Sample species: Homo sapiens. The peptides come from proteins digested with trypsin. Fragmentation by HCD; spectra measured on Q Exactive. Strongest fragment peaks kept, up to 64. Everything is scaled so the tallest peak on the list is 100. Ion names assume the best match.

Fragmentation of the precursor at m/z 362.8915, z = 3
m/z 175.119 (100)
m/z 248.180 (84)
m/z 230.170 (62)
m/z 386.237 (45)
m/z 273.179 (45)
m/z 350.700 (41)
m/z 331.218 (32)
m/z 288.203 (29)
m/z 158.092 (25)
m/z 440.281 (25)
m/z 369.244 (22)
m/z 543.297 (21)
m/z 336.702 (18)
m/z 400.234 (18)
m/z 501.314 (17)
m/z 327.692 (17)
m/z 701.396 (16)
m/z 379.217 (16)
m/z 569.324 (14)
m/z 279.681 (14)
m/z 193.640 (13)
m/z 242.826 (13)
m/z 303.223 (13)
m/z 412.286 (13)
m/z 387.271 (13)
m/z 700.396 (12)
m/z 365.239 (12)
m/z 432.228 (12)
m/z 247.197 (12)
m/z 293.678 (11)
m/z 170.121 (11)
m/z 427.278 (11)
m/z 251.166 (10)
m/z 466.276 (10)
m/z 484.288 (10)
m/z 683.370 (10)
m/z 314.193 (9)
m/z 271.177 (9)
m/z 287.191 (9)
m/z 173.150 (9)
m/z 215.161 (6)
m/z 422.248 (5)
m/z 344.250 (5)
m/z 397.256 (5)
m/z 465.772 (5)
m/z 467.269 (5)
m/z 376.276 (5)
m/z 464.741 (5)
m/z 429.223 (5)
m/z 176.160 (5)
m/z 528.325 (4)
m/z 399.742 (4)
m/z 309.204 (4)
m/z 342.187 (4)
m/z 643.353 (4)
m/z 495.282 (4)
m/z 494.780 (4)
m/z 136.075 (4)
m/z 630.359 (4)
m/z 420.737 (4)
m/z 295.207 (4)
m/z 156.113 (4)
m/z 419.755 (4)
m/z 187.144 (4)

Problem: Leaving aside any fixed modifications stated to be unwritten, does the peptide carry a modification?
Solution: Yes. Modification(s): a TMT 6/10/11-plex tag on the N-terminus.

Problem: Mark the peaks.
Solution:
175.119,y1
288.203,y2
387.271,y3
501.314,y4
630.359,y5
701.396,y6
193.640,b1²⁺
293.678,b3²⁺
700.396,b4
350.700,b4²⁺
400.234,b5²⁺
158.092,y1-NH3
271.177,y2-NH3
484.288,y4-NH3
440.281,b2-NH3
569.324,b3-NH3
683.370,b4-NH3
342.187,b4-NH3²⁺
230.170,whole tag

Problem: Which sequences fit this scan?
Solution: [+229.1629]-RAENVLR
Estimated confidence: 99%

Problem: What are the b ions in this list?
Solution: b1, b3, b4 and b5.

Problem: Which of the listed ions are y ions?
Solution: y1, y2, y3, y4, y5 and y6.

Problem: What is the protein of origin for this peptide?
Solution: Ras GTPase-activating protein nGAP (RASAL2, Q9UJF2), residues 166 to 172.